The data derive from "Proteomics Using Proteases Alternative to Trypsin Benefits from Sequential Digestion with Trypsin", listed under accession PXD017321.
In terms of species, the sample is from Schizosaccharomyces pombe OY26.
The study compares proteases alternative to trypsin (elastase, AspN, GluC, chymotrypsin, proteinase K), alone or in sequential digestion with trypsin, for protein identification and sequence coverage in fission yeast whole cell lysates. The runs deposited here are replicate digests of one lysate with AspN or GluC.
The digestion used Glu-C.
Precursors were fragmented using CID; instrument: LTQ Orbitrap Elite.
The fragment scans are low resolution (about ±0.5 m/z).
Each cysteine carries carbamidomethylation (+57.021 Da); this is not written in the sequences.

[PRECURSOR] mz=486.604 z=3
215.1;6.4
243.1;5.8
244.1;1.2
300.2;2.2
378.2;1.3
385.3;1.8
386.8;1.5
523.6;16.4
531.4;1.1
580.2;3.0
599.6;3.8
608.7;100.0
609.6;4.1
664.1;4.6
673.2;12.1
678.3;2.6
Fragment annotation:
- 608.7: y11(2+)
- 523.6: y9(2+)
- 673.2: y12(2+)
- 215.1: a2
- 243.1: b2
- 580.2: y10(2+)
- 300.2: b3
Candidate sequences:
1) LEGLTGDQIVKRE (confident)
Mods: none
Theoretical neutral mass: 1456.7886 Da
Bonds covered: 4 of 12
Organism: Schizosaccharomyces pombe